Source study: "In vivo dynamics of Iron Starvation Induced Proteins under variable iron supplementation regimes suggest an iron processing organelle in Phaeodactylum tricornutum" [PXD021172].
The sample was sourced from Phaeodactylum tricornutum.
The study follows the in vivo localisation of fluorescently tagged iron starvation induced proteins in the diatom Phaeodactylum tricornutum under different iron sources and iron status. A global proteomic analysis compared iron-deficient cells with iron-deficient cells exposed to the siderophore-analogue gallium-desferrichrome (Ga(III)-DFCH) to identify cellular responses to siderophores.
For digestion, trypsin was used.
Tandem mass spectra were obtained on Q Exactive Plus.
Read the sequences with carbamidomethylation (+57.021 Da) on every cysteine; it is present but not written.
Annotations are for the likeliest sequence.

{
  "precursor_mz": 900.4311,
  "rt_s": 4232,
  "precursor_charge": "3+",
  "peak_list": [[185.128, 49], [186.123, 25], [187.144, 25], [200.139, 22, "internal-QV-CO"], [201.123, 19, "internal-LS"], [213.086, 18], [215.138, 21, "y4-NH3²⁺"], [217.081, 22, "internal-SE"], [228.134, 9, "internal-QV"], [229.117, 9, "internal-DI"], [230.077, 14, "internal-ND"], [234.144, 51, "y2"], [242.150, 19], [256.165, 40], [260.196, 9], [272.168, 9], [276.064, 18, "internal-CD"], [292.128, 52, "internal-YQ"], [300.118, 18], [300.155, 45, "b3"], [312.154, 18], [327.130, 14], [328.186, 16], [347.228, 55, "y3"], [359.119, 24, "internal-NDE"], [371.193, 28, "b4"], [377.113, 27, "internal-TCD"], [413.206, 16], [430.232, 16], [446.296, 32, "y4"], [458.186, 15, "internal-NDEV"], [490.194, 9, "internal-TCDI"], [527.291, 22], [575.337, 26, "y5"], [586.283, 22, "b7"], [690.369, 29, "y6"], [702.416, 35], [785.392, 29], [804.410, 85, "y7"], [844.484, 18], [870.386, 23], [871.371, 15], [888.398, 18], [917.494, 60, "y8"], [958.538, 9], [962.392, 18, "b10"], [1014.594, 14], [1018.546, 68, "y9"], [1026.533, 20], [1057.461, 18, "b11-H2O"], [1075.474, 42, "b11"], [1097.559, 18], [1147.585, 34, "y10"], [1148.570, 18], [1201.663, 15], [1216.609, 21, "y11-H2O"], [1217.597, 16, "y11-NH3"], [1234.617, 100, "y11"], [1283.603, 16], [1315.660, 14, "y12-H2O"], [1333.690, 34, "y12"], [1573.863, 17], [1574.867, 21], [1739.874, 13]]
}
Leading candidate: GIEASGATCDIYQVSETLNDEVLSK
Confidence: 0.99
Modified residues: only the fixed ones
Theoretical neutral mass: 2698.2644 Da
Precursor error: +2.6 ppm
Share of listed intensity explained: 63%
Source protein: Flavodoxin-like domain-containing protein (PTTT1_LOCUS22711, A0A8J9S922)
Order not shown by the fragments: G1-E3, S5-A7, T8-D10, Y12-Q13, S24-K25
Probable second peptide in the scan: ALALGADAVGVGKPYLWGLAAGGTAGVIK, charge 3, m/z 899.51; its peaks: 185.13 (b2) | 256.17 (b3) | 260.20 (y2) | 702.42 (y8) | 844.48 (y10) | 1014.59 (y12)